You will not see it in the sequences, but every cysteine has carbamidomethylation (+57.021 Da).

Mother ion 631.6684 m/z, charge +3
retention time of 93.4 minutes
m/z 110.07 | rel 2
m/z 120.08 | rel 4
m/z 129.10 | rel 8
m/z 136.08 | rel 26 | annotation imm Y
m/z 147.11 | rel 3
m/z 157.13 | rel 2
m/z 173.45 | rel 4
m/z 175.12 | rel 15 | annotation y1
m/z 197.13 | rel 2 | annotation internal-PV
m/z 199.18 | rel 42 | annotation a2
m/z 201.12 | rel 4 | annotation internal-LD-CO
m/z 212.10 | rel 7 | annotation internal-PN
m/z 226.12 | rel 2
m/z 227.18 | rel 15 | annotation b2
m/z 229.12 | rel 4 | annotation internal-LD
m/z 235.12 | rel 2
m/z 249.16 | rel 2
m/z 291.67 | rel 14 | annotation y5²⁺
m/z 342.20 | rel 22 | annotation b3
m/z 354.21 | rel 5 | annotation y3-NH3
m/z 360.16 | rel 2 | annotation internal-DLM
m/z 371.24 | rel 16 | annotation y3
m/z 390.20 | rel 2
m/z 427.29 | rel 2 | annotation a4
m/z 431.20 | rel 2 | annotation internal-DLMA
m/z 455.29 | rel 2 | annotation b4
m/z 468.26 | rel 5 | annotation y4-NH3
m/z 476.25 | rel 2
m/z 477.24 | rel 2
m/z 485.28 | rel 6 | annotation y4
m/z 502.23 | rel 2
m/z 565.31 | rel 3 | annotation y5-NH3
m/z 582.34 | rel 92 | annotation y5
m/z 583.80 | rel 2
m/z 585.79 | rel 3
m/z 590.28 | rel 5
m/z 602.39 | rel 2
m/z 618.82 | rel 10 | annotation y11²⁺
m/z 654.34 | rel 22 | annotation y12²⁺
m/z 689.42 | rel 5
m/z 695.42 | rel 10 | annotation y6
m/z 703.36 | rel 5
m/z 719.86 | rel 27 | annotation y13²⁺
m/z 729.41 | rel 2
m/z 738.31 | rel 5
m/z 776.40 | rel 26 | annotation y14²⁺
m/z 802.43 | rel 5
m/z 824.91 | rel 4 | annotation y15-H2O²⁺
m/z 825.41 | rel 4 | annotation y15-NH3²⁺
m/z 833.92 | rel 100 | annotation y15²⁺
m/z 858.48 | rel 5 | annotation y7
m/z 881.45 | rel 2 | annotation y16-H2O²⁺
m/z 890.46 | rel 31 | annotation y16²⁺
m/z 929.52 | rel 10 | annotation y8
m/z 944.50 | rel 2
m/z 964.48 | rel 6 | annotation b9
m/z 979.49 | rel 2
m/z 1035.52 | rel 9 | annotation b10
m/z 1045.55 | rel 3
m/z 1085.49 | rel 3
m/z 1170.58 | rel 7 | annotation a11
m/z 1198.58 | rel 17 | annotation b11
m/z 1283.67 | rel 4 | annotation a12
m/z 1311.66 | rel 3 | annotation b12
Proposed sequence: ILDLMAAVDAYIPNPVR and a sodium ion in place of a proton (+21.982 Da), position not fixed by the fragments, 0.90
Protein's organism: Sulfurospirillum multivorans | Measured neutral mass: 1891.983 Da

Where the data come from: Organisms in this study: Sulfurospirillum multivorans and Sulfurospirillum cavolei NBRC 109482. Sample conditions: material: cells; extract: crude extract, short SDS gel cleanup. The proteins underwent trypsin digestion. Instrument: Orbitrap Fusion, HCD.